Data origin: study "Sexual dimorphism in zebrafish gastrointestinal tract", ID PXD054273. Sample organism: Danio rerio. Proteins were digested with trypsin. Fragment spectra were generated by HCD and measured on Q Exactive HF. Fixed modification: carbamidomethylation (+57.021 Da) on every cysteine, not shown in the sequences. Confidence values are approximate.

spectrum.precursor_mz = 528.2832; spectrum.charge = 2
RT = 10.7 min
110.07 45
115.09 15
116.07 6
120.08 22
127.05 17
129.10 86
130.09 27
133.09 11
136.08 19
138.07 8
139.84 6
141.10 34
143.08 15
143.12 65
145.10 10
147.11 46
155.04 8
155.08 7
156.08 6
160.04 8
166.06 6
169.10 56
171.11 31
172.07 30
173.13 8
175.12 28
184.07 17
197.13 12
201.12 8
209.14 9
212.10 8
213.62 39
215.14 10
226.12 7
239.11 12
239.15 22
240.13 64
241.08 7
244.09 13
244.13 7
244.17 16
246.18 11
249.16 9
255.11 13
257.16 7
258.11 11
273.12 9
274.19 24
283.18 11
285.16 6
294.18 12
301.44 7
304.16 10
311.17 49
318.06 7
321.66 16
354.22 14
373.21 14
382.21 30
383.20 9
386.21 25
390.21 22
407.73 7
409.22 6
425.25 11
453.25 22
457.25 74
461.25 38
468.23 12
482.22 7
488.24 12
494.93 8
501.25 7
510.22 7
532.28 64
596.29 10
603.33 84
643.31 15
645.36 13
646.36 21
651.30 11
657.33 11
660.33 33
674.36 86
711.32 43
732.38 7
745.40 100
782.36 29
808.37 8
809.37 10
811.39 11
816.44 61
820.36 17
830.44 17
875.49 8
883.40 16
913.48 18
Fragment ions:
175.12 → y1
390.21 → y4
461.25 → y5
532.28 → y6
603.33 → y7
674.36 → y8
745.40 → y9
816.44 → y10
913.48 → y11
457.25 → y11^2
143.08 → b2
240.13 → b3
311.17 → b4
382.21 → b5
453.25 → b6
657.33 → y8-NH3
115.09 → a2
283.18 → a4
354.22 → a5
425.25 → a6
285.16 → int. AAAA
Interpretation: AAPAAAAAAASGR (confidence 99%)
Mods: none
Formula: C43H74N16O15
Calculated mass: 1054.5520 Da
Mass error: -0.1 ppm
Backbone bonds with an ion: 9 of 12
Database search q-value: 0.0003
Protein's organism: Danio rerio
Precursor neutral mass: 1054.552 Da
Termini: one end was not made by the enzyme